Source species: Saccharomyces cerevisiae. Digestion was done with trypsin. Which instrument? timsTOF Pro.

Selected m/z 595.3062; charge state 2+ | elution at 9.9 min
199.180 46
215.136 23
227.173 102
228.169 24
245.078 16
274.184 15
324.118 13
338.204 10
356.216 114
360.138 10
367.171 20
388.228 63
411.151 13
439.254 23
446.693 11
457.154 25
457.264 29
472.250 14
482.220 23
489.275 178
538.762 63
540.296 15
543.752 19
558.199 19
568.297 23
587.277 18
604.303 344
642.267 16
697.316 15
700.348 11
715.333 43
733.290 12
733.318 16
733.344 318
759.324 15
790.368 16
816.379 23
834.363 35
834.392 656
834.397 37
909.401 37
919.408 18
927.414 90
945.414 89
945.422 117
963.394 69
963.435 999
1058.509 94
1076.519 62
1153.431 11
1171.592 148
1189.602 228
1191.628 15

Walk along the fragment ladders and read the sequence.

The precursor ion (m/z 595.3062, charge 2+) has a neutral mass of 1188.598 Da.

y series, read from the C-terminus, beginning at water plus a proton (19.018):
y2 274.184: +255.166 = perhaps R + V (order unknown)
y3 388.228: +114.044 = N
y4 489.275: +101.047 = T
y5 604.303: +115.028 = D
y6 733.344: +129.041 = E
y7 834.397: +101.053 = T
y8 963.435: +129.038 = E
y9 1076.519: +113.084 = L/I
Final y -> MH+: 113.09 = L/I

b series, read from the N-terminus, beginning at a proton (1.007):
b2 227.173: +226.166 = a gap consistent with L/I + L/I
b3 356.216: +129.043 = E
b4 457.264: +101.048 = T

Reading, N- to C-terminus: LLETEDTN[gap 255.166] (unresolved stretches are given as masses). I and L are not distinguished.

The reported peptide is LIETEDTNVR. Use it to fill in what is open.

Gap 255.166 -> VR (255.170)
The peptide's calculated mass is 1188.599 Da.

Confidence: 99%
Interpreted peaks: y8 at 963.435 | y5 at 604.303 | y6 at 733.344 | precursor at 1189.602 | y4 at 489.275 | y8-H2O at 945.422 | b3 at 356.216 | b2 at 227.173 | y9-H2O at 1058.509 | y3 at 388.228 | y9(2+) at 538.762 | y9 at 1076.519 | a2 at 199.180 | y6-H2O at 715.333 | y7 at 834.397 | b4 at 457.264 | b4-H2O at 439.254 | y8(2+) at 482.220 | b5-H2O at 568.297 | y7-H2O at 816.379 | y6(2+) at 367.171 | y5-NH3 at 587.277 | internal ED at 245.078 | y2 at 274.184 | y4-NH3 at 472.250 | b3-H2O at 338.204 | internal ETE at 360.138